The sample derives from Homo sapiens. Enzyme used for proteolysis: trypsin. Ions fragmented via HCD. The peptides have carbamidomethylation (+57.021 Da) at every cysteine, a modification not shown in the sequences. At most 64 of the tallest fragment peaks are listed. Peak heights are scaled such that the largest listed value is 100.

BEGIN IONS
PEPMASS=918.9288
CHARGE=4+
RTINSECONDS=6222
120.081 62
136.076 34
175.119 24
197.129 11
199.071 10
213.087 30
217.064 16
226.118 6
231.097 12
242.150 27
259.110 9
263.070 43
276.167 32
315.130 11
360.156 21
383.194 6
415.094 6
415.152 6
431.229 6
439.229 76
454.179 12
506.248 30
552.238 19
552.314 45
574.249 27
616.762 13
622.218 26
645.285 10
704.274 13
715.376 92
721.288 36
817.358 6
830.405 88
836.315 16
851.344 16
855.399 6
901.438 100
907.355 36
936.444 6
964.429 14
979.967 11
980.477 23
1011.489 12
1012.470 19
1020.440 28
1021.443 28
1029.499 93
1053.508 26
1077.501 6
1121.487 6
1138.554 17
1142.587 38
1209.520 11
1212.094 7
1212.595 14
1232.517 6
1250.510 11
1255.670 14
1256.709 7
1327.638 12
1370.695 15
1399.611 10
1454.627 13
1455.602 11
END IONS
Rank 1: M[Oxidation]DPDFVDALTEFGIFSEEDKDIIQADYLYTR
Reliability: 99%
Modifications: oxidation on M1
Elemental formula: C165H242N36O57S
Calculated monoisotopic mass: 3671.6865 Da
Bond coverage: 24 of 30
Protein: Protein adenylyltransferase FICD (FICD, Q9BVA6)
Protein's organism: Homo sapiens
Explained peaks: {"120.081": "F immonium", "136.076": "Y immonium", "175.119": "y1", "199.071": "b2-CH4SO", "213.087": "int(DP)", "231.097": "int(TE)", "242.150": "int(IQ)", "263.070": "b2", "276.167": "y2", "315.130": "int(QAD)", "360.156": "int(PDF)", "439.229": "y3", "506.248": "y8-H2O++", "552.314": "y4", "574.249": "int(PDFVD)", "622.218": "b5", "645.285": "int(PDFVDA)", "715.376": "y5", "721.288": "b6", "830.405": "y6", "836.315": "b7", "901.438": "y7", "907.355": "b8", "936.444": "y15++", "979.967": "y16++", "980.477": "y16++ isotope", "1011.489": "y8-H2O", "1012.470": "y8-NH3", "1020.440": "b9", "1021.443": "b9 isotope", "1029.499": "y8", "1053.508": "y17++", "1121.487": "b10", "1138.554": "y19++", "1142.587": "y9", "1209.520": "b21++", "1212.094": "y20++", "1212.595": "y20++ isotope", "1232.517": "b11-H2O", "1250.510": "b11", "1255.670": "y10", "1370.695": "y11", "1454.627": "b13"}